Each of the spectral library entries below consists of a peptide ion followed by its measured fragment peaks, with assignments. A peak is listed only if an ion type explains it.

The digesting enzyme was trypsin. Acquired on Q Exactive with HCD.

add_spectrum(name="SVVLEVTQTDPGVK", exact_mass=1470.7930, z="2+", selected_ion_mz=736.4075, peaks=[
    (129.1024, 17, "y1-H2O"),
    (130.0863, 8, "y1-NH3"),
    (147.1126, 15, "y1"),
    (159.1127, 29, "a2"),
    (187.1076, 57, "b2"),
    (270.1085, 12, "int DPG"),
    (286.1758, 57, "b3"),
    (342.2031, 17, "int VLE"),
    (399.2605, 10, "b4"),
    (400.2556, 100, "y4"),
    (510.2927, 13, "b5-H2O"),
    (515.2847, 9, "y5"),
    (528.3040, 14, "b5"),
    (616.3314, 15, "y6"),
    (727.3683, 9, "y7-NH3"),
    (744.3899, 11, "y7"),
    (845.4355, 56, "y8"),
    (944.5040, 32, "y9"),
    (1073.5461, 34, "y10"),
    (1186.6324, 21, "y11")
])
Probability correct: 99%